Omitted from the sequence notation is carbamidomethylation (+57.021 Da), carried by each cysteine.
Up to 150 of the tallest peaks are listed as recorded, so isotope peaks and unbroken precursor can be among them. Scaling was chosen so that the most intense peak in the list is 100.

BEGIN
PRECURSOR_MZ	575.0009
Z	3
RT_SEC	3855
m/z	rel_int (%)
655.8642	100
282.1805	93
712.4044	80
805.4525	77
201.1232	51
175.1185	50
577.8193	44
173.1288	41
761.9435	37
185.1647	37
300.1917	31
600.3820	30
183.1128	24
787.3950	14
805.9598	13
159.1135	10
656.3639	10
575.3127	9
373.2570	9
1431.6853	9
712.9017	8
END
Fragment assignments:
* 175.1185 = y1 +R
* 373.2570 = y3 +VV
* 600.3820 = y5 +QV
* 577.8193 = y10^2
* 655.8642 = y12^2 +GV
* 712.4044 = y13^2 +I
* 761.9435 = y14^2 +V
* 805.4525 = y15^2 +S
* 201.1232 = b2 +IS
* 300.1917 = b3 +V
* 183.1128 = b2-H2O
* 282.1805 = b3-H2O
* 173.1288 = a2
* 656.3639 = y12^2 isotope
* 712.9017 = y13^2 isotope
* 805.9598 = y15^2 isotope
Best candidate: ISVIGVGPERDQVVVR (very high, 99%)
Mass error: +1.2 ppm | Intensity explained: 90% | Cleavages seen: 8 of 15

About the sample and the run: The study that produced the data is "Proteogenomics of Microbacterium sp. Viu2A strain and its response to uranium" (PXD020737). The sample material stems from Microbacterium sp. Sample conditions: strain: Viu2A. Proteolytic enzyme: trypsin. Instrument used: Q Exactive HF.